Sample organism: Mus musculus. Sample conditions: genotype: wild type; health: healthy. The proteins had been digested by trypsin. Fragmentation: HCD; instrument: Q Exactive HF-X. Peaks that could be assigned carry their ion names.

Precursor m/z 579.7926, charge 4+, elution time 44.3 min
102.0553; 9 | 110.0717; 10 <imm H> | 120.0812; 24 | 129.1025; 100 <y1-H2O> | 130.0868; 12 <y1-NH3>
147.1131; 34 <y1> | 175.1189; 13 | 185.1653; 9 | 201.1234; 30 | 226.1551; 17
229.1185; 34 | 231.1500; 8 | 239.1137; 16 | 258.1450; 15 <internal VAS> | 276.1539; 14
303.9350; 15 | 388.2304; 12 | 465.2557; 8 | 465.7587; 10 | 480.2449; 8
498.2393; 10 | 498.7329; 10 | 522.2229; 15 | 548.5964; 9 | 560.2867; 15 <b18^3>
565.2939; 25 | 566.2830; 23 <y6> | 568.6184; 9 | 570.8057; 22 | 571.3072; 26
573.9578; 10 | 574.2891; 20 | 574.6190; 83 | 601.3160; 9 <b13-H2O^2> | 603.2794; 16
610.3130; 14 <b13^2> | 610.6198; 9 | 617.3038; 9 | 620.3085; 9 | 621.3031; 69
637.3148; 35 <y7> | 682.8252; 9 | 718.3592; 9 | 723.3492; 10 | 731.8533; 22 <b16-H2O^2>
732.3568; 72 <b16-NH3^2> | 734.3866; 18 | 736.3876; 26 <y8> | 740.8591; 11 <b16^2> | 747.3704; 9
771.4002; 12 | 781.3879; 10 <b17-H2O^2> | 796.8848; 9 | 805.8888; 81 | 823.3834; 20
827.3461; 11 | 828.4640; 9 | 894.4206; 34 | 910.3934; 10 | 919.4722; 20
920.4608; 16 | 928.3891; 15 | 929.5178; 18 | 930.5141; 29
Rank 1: HSSPVGRPSVGSASSSVVASTSGSK selected as M+1 - 35%; alternatively something else - 65%